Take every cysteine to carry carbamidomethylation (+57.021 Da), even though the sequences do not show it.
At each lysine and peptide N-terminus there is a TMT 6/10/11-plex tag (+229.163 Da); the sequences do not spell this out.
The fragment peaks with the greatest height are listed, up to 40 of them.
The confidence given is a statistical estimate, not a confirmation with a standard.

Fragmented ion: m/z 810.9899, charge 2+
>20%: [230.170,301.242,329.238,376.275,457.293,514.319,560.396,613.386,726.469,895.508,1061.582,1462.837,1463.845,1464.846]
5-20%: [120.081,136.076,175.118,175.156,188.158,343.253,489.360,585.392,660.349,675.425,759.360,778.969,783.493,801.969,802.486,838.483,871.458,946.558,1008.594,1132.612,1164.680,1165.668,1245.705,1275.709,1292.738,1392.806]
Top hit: VQGVLGYDALK
How sure: confident
Mods: only the fixed ones; Elemental formula: C69[13C]8H127N15[15N]2O20; Bond coverage: 10 of 10; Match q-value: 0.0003; Neutral mass: 1619.965 Da
Peak identities:
mz,ion
230.170,intact tag
560.396,y3
376.275,y1
329.238,b1
613.386,b4
1061.582,b8
457.293,b2
301.242,a1
895.508,y6
514.319,b3
726.469,b5
1008.594,y7
585.392,a4
1164.680,y9
1292.738,y10
489.360,y2
1132.612,b9
675.425,y4
783.493,b6
1245.705,b10
946.558,b7
136.076,Imm-Y
838.483,y5
1275.709,y10-NH3

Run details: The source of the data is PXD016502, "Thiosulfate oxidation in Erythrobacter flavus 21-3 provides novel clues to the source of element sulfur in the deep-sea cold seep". This one is from Qipengyuania flava. Recorded for this sample: strain: 21-3; genome: CP032228; material: cells; genotype: wild type; medium: 2216E marine broth in artificial seawater. Enzyme used for proteolysis: trypsin. Instrument: Q Exactive Plus; fragmentation: HCD.